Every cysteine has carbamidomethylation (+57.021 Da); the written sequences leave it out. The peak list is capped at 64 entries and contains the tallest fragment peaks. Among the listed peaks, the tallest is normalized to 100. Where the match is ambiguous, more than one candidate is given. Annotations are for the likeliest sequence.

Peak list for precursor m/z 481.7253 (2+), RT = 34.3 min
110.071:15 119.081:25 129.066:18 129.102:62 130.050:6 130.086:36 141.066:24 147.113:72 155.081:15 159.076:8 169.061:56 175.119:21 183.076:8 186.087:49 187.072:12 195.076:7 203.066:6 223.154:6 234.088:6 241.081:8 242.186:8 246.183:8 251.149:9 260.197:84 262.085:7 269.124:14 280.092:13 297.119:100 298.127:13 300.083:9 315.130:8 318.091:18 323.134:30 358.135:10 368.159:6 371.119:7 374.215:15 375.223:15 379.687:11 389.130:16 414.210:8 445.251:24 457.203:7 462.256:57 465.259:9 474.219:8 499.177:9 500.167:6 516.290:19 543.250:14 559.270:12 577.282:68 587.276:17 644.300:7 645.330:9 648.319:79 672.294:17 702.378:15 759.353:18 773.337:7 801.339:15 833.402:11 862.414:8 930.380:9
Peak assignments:
129.102	y1-H2O
130.086	y1-NH3
147.113	y1
159.076	a2
169.061	b2-H2O
186.087	int(GQ)
187.072	b2
203.066	int(DS)
242.186	y2-H2O
260.197	y2
297.119	b3-H2O
300.083	int(DSD-H2O)
315.130	b3
318.091	int(DSD)
368.159	b4-H2O
375.223	y3
379.687	y7-H2O++
389.130	int(ADSD)
462.256	y4
559.270	y5-H2O
577.282	y5
648.319	y6
759.353	y7-NH3
833.402	y8
Peptide matches:
  EGQADSDLK (0.99)
Modified residues: none | Molecular formula: C38H63N11O18 | Theoretical neutral mass: 961.4353 Da | Backbone bonds with an ion: 8 of 8 | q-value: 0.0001 | From protein: Probable ATP-dependent RNA helicase DDX27 (Ddx27, Q921N6) | Protein's organism: Mus musculus | Residues the ladder does not order: none

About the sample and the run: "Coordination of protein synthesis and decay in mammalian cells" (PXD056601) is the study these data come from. The sample was obtained from Mus musculus. Enzyme: trypsin. Instrument and fragmentation method: Orbitrap Exploris 480, HCD.